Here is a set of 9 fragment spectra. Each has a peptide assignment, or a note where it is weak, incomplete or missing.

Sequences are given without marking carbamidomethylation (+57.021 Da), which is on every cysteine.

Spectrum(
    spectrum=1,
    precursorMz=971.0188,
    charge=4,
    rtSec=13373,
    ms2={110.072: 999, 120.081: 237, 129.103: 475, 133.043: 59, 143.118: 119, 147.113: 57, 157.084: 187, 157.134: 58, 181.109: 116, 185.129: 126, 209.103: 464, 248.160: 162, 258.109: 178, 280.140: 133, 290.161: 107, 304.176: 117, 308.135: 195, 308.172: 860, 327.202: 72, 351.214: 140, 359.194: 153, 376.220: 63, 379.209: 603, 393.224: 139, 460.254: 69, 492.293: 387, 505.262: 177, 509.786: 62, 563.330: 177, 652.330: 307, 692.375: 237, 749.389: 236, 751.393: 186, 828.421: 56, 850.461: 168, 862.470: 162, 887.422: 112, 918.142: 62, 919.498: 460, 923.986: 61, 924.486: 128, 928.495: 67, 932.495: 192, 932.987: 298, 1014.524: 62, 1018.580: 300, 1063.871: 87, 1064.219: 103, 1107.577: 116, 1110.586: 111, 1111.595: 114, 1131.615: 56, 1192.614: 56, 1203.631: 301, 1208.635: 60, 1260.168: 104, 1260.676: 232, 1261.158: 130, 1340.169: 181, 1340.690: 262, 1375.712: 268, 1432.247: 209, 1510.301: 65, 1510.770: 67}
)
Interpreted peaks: 110.072 Imm-H, 120.081 Imm-F, 129.103 y1-18, 133.043 Imm-C(cam), 143.118 a2, 147.113 y1, 157.134 internal-AL-28, 181.109 internal-AH-28, 185.129 internal-AL, 209.103 internal-AH, 248.160 y2, 258.109 internal-EQ, 280.140 internal-AHA, 290.161 b3-18, 308.172 b3, 327.202 internal-GLGV, 351.214 a4, 359.194 y3-17, 376.220 y3, 379.209 b4, 393.224 internal-AHAL, 460.254 b10^2, 492.293 b5, 505.262 y4, 509.786 b11^2, 563.330 b6, 652.330 y5, 692.375 b7, 749.389 b8, 751.393 y6, 850.461 y7, 862.470 b9, 919.498 b10, 923.986 y16-17^2, 924.486 y16-17^2+i, 928.495 y34^4, 932.495 y16^2, 1018.580 b11, 1110.586 y19^2, 1203.631 y21^2, 1208.635 y10, 1260.168 y22^2, 1260.676 y22^2+i, 1340.169 y23^2, 1375.712 y24^2, 1432.247 y25^2, 1510.301 y27^2
Best hit: VAHALAEGLGVIACIGEKLDEREAGITEKVVFEQTK
Probability: 99%

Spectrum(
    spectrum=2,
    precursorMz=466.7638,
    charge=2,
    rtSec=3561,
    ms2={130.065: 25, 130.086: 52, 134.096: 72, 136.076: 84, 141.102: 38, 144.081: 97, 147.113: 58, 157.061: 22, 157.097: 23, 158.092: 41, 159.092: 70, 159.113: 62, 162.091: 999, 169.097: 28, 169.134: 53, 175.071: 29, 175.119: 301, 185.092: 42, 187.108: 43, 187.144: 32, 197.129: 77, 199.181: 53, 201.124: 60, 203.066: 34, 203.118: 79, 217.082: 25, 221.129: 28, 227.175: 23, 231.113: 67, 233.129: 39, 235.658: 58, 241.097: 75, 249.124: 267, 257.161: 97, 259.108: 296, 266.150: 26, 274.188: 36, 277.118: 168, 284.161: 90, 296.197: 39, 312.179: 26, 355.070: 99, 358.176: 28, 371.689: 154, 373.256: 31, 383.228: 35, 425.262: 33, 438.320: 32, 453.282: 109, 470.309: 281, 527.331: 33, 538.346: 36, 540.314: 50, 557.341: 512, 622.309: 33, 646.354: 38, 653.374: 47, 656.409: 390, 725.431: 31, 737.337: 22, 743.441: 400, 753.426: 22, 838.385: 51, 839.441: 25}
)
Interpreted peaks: 157.097 internal-SP-28, 158.092 y1-17, 159.113 internal-SV-28, 162.091 a1, 169.097 internal-SV-18, 169.134 internal-PV-28, 175.119 y1, 185.092 internal-SP, 187.108 internal-SV, 197.129 internal-PV, 235.658 y4^2, 249.124 a2, 257.161 y2-17, 259.108 b2-18, 266.150 internal-VSP-18, 274.188 y2, 277.118 b2, 284.161 internal-VSP, 296.197 internal-PVV, 358.176 b3-18, 373.256 y3, 383.228 internal-VSPV, 453.282 y4-17, 470.309 y4, 540.314 y5-17, 557.341 y5, 656.409 y6, 725.431 y7-18, 743.441 y7
Best hit: [Acetyl]-FSVSPVVR
Probability: 99%

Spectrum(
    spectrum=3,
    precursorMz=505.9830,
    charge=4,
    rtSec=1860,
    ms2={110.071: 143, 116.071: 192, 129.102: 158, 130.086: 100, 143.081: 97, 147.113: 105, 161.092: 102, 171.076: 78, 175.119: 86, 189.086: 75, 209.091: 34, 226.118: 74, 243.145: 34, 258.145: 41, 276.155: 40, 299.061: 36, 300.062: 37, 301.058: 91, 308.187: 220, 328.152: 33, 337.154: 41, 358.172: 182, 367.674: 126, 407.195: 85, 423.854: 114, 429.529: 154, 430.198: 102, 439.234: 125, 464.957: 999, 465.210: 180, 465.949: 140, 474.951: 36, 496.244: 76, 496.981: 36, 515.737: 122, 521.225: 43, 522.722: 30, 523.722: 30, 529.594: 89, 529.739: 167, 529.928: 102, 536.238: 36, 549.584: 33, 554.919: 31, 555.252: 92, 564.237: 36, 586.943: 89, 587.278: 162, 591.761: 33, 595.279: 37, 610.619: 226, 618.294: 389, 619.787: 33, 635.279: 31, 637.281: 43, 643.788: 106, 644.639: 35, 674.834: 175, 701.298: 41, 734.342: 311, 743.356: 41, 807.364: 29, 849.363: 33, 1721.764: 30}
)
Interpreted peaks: 110.071 Imm-H, 129.102 y1-18, 130.086 y1-17, 147.113 y1, 171.076 b3-17^2, 226.118 b2-17, 243.145 b2, 258.145 y2-18, 276.155 y2, 328.152 internal-PTE, 358.172 b3, 367.674 y6^2, 407.195 y3, 429.529 b10^3, 521.225 b8-17^2, 529.739 b8^2, 536.238 y4, 554.919 y13^3, 555.252 y13^3+i, 564.237 internal-DERY, 635.279 b10-17^2, 637.281 y5, 643.788 b10^2, 734.342 y6, 807.364 b13^2, 849.363 y7
Best hit: NKDERYDHLDPTEMEK isolated at M+1
Probability: 90%

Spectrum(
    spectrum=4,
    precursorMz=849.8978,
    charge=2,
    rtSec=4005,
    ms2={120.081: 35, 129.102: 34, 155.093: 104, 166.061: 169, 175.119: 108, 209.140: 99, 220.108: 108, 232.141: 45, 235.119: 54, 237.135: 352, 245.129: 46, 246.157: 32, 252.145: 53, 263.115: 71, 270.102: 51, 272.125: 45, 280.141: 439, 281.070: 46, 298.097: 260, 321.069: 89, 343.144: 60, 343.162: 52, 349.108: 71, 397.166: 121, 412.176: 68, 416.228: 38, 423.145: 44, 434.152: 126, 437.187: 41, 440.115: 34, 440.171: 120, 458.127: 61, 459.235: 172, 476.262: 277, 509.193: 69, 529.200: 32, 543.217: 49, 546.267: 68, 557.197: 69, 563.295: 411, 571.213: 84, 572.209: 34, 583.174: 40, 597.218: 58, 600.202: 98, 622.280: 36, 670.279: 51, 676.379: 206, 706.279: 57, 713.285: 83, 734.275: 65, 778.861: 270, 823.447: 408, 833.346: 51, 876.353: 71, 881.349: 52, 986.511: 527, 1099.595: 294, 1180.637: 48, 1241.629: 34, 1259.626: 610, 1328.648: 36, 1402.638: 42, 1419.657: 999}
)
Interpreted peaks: 120.081 Imm-F, 175.119 y1, 232.141 y2, 245.129 internal-PF, 252.145 a2, 270.102 internal-HC-28, 280.141 b2, 298.097 internal-HC, 321.069 internal-CC, 412.176 a3, 434.152 internal-CCL, 437.187 internal-CLY, 440.171 b3, 458.127 internal-HCC, 459.235 y4-17, 476.262 y4, 546.267 y5-17, 563.295 y5, 571.213 internal-HCCL, 572.209 a4, 597.218 internal-CCLY, 600.202 b4, 676.379 y6, 713.285 b5, 778.861 y12^2, 823.447 y7, 876.353 b6, 986.511 y8, 1099.595 y9, 1259.626 y10, 1402.638 y11-17, 1419.657 y11
Best hit: [Carbamyl]-VHCCLYFISPFGR
Probability: 99%

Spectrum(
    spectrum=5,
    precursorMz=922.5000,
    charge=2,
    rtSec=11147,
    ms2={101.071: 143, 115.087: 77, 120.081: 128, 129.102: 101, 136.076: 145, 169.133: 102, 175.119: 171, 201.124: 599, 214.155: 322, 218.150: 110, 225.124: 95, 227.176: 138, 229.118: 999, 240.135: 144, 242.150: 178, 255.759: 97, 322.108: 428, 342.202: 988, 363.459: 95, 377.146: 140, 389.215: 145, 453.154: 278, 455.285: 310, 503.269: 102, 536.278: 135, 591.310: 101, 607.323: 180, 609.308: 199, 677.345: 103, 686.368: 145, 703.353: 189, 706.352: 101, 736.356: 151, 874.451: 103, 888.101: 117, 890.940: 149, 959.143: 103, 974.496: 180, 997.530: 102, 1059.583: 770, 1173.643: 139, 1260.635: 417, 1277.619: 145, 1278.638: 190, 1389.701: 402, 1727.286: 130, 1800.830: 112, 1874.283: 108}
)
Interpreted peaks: 120.081 Imm-F, 129.102 y1-18, 201.124 a2, 218.150 y2, 227.176 internal-II, 229.118 b2, 342.202 b3, 389.215 y4, 455.285 b4, 536.278 y5, 607.323 y6, 736.356 y7, 1059.583 y10, 1389.701 y13
Best hit: DIILQ[Deamidated]SNPLLEAFGNAK
Probability: 60%
Not ruled out: DIILQSNPLLEAFGNAK isolated at M+1 (25%)

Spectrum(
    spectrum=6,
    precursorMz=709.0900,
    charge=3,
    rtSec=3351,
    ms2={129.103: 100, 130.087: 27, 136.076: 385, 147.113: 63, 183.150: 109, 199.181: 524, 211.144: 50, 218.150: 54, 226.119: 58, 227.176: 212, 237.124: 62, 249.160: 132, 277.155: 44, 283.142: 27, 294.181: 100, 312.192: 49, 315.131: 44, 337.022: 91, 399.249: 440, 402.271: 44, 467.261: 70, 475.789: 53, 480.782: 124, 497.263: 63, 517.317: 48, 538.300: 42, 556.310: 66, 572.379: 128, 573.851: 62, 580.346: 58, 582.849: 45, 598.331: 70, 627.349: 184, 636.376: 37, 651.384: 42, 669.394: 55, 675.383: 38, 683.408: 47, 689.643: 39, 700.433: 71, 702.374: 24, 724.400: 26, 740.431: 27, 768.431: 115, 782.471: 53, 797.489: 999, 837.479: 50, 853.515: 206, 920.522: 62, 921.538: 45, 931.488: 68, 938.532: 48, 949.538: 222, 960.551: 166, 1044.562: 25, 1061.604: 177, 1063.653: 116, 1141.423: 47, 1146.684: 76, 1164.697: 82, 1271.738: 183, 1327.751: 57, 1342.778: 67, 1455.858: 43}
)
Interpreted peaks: 129.103 a1, 130.087 y1-17, 136.076 Imm-Y, 147.113 y1, 183.150 internal-PI-28, 211.144 internal-PI, 218.150 y2, 226.119 internal-PQ, 283.142 internal-PQG, 294.181 internal-PIT-18, 312.192 internal-PIT, 399.249 y8^2, 402.271 y4, 467.261 internal-PQGLA, 480.782 y9^2, 572.379 y6, 580.346 internal-PQGLAL, 636.376 y12^2, 683.408 y7-17, 700.433 y7, 797.489 y8, 853.515 b15-18^2, 960.551 y9, 1044.562 y10-17, 1061.604 y10, 1271.738 y12, 1342.778 y13, 1455.858 y14
Best hit: [Carbamyl]-LKEKKLAPITYPQGLALAK
Probability: 90%

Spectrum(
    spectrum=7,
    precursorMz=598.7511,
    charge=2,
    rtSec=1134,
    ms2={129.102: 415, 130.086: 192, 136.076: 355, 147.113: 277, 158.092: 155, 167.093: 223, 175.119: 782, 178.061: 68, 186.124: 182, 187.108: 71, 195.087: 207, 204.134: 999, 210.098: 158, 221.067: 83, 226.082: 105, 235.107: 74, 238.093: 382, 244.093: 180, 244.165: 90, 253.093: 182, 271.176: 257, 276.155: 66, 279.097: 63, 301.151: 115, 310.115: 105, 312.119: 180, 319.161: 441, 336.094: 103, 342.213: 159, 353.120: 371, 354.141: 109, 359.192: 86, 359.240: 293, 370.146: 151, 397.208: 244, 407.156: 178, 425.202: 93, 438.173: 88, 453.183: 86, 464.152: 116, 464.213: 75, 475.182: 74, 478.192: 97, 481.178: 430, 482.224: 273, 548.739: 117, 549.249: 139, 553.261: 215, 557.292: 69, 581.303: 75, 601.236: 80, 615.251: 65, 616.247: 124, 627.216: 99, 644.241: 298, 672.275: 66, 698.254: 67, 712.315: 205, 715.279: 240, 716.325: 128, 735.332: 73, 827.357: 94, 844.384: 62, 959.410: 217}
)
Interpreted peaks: 129.102 y1-18, 130.086 y1-17, 136.076 Imm-Y, 147.113 y1, 186.124 y2-18, 187.108 y2-17, 204.134 y2, 210.098 a2, 235.107 internal-YA, 238.093 b2, 244.093 internal-DQ, 253.093 internal-HD, 279.097 internal-YD, 301.151 y3-18, 319.161 y3, 353.120 b3, 407.156 internal-DQY, 453.183 a4, 464.152 b4-17, 464.213 y4-18, 478.192 internal-DQYA, 481.178 b4, 482.224 y4, 548.739 y9^2, 553.261 y5, 616.247 a5, 627.216 b5-17, 644.241 b5, 698.254 b6-17, 715.279 b6, 716.325 y6, 827.357 y7-17, 844.384 y7, 959.410 y8
Best hit: [Carbamyl]-GHDQYAYDGK
Probability: 99%

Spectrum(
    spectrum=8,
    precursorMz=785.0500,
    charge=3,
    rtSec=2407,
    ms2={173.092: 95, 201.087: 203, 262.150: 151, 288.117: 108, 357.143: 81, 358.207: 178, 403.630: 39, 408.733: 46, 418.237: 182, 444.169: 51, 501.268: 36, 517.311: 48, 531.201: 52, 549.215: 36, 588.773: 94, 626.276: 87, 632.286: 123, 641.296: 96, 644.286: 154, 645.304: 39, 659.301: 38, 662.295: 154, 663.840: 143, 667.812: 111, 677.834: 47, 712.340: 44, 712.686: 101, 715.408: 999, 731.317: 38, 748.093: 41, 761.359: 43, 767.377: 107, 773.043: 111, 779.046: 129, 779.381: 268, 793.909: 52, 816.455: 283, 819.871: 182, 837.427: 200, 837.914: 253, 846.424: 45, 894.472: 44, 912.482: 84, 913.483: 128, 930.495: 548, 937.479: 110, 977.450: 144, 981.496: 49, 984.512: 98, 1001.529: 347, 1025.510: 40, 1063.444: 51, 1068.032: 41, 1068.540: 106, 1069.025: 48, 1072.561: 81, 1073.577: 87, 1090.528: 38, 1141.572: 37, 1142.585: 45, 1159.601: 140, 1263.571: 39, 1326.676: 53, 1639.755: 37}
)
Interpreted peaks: 173.092 a2, 201.087 b2, 262.150 y2, 288.117 b3, 357.143 b4-18, 358.207 y7^2, 408.733 y8^2, 418.237 y4, 444.169 b5-18, 501.268 y10^2, 517.311 y5, 531.201 b6-18, 549.215 b6, 644.286 b7-18, 662.295 b7, 715.408 y7, 731.317 b8-18, 779.046 prec-18^3, 779.381 prec-17^3, 793.909 y17-18^2, 816.455 y8, 837.427 y18-18^2, 837.914 y18-17^2, 846.424 y18^2, 894.472 y19-17^2, 912.482 y9-18, 913.483 y9-17, 930.495 y9, 937.479 y20-18^2, 981.496 y21-17^2, 984.512 y10-17, 1001.529 y10, 1063.444 b12-18, 1068.032 y23-18^2, 1068.540 y23-17^2, 1072.561 y11, 1141.572 y24^2, 1142.585 y12-17, 1159.601 y12, 1263.571 b14-18
Best hit: AESSSSISSSASLSAANTPTVGVSR
Probability: 99%

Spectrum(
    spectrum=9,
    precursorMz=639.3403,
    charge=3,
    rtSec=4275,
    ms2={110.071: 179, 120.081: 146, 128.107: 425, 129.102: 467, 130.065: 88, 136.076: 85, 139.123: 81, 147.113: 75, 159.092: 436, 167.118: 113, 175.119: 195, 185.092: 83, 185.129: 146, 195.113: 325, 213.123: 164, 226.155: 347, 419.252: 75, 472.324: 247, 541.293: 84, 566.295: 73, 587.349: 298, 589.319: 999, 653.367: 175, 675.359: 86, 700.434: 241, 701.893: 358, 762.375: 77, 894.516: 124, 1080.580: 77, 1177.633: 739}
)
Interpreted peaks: 110.071 Imm-H, 128.107 a1, 159.092 Imm-W, 175.119 y1, 185.129 a2, 195.113 b2-18, 213.123 b2, 226.155 internal-PK, 419.252 y7^2, 472.324 y4, 566.295 internal-PKPGEG, 587.349 y5, 589.319 y11^2, 653.367 y12^2, 700.434 y6, 701.893 y13^2, 894.516 y8, 1080.580 y10, 1177.633 y11
Best hit: [Acetyl]-LGWDPKPGEGHLDALLR
Probability: 99%

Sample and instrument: The sample analysed here came from Homo sapiens. Protein digestion was performed with trypsin. Fragmentation was carried out by HCD.